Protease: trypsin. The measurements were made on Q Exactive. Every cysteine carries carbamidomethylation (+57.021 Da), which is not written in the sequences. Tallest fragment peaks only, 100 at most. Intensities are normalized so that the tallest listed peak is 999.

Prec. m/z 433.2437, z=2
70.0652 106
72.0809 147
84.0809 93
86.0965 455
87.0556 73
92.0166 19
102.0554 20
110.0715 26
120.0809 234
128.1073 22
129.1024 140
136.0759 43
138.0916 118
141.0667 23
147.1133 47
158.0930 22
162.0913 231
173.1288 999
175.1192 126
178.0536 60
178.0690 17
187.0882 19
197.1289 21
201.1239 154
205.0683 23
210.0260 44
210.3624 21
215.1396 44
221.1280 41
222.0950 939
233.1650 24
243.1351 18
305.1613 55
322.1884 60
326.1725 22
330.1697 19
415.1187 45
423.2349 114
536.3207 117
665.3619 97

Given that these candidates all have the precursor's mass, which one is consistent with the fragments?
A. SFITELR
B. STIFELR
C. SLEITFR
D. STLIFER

Choice C, SLEITFR. The number of matched b and y ions is 1 for A, 1 for B, 7 for C and 1 for D.

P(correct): 99%
Peaks accounted for:
| m/z | ion |
|---|---|
| 86.10 | immonium L/I |
| 102.06 | immonium E |
| 120.08 | immonium F |
| 158.09 | y1-NH3+ |
| 173.13 | a2+ |
| 175.12 | y1+ |
| 197.13 | IT-H2O internal |
| 201.12 | b2+ |
| 215.14 | IT internal |
| 243.14 | LE internal |
| 305.16 | y2-NH3+ |
| 322.19 | y2+ |
| 330.17 | b3+ |
| 423.23 | y3+ |
| 536.32 | y4+ |
| 665.36 | y5+ |